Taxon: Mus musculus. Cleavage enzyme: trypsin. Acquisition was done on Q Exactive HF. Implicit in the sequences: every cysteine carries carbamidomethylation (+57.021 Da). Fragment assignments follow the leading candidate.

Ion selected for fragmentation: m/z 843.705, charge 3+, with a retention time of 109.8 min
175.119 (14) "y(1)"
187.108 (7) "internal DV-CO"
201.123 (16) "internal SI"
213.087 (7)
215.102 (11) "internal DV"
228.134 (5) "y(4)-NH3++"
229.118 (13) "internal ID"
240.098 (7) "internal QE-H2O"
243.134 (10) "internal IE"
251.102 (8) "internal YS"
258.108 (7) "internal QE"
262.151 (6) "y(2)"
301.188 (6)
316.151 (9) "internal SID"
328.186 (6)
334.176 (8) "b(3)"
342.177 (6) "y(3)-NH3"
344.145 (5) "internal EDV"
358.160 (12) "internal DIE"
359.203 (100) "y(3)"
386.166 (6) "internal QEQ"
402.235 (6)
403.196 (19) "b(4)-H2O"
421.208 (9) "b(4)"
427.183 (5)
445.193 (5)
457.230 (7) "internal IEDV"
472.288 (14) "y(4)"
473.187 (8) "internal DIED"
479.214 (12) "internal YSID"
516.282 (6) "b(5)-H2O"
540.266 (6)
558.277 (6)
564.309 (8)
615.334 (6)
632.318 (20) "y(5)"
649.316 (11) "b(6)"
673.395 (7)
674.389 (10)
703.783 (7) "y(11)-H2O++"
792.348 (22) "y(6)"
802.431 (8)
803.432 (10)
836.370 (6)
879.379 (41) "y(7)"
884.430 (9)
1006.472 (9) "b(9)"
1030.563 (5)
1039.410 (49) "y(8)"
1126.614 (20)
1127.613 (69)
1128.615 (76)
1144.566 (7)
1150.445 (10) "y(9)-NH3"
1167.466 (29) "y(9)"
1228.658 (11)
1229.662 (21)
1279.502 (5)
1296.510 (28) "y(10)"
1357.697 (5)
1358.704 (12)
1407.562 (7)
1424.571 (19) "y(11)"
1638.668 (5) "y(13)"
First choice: AVYSIDIEDVQEQCSCCLPSR
Estimated probability: 99%
Alternative assignments: none
Elemental formula: C103H165N29O39S3; Calculated mass: 2528.0982 Da; Intensity explained: 62%; Organism: Mus musculus; Precursor neutral mass: 2528.093 Da